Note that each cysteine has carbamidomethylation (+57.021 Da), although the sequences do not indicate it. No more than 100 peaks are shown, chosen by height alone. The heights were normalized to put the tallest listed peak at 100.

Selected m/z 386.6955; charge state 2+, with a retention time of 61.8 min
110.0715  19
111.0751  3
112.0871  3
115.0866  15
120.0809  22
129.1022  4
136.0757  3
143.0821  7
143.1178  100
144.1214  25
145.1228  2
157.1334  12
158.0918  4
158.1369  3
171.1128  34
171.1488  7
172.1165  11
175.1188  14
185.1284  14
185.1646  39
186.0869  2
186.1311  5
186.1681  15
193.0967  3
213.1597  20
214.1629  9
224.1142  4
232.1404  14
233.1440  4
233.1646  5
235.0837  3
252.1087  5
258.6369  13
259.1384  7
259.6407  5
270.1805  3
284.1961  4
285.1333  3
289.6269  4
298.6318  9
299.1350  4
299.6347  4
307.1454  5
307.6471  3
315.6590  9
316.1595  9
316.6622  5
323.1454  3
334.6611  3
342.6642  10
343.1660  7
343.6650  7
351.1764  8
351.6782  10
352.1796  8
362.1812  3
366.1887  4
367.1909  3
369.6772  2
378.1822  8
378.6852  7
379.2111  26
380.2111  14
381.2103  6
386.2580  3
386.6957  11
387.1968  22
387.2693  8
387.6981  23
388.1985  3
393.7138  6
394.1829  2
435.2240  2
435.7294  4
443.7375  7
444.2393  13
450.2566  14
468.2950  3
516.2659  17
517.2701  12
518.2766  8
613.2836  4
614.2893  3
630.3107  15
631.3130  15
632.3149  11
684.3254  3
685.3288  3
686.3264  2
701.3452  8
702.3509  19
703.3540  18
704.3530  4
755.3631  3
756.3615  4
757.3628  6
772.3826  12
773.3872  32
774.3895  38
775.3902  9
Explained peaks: 175.1188 = y1 +R | 232.1404 = y2 +G | 379.2111 = y3 +F | 516.2659 = y4 +H | 258.6369 = y4 2+ | 630.3107 = y5 +N | 315.6590 = y5 2+ | 701.3452 = y6 +A | 351.1764 = y6 2+ | 143.0821 = b2 +AA | 394.1829 = b4 +NH | 158.0918 = y1-NH3 | 362.1812 = y3-NH3 | 613.2836 = y5-NH3 | 307.1454 = y5-NH3 2+ | 684.3254 = y6-NH3 | 342.6642 = y6-NH3 2+ | 115.0866 = a2 | 366.1887 = a4 | 378.1822 = precursor-NH3 2+ | 386.6957 = precursor 2+ | 772.3826 = precursor | 323.1454 = int. ANH | 110.0715 = Imm-H | 112.0871 = Imm-R-NH3 | 120.0809 = Imm-F | 111.0751 = Imm-H isotope | 233.1440 = y2 isotope | 259.1384 = y4 2+ isotope | 307.6471 = y5-NH3 2+ isotope | 343.1660 = y6-NH3 2+ isotope | 343.6650 = y6-NH3 2+ 2nd isotope | 378.6852 = precursor-NH3 2+ isotope | 380.2111 = y3 isotope | 517.2701 = y4 isotope | 518.2766 = y4 2nd isotope | 614.2893 = y5-NH3 isotope
Peptide call: AANHFGR
Match confidence: 99%
Modified residues: none
Error: -1.5 ppm
Share of listed intensity explained: 33%
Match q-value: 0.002
Protein match: NAD(P) transhydrogenase, mitochondrial (Nnt, Q61941)
Position in protein: 207-213
Protein's organism: Mus musculus
Measured neutral mass: 771.376 Da
Specificity: one end was not made by the enzyme
Order taken from the database: none

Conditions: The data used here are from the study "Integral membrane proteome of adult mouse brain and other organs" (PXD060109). The sample was taken from Mus musculus. The sample: genotype: wild type; material: spleen; extract: integral membrane fraction (carbonate-extracted); time: adult. The protease used was trypsin.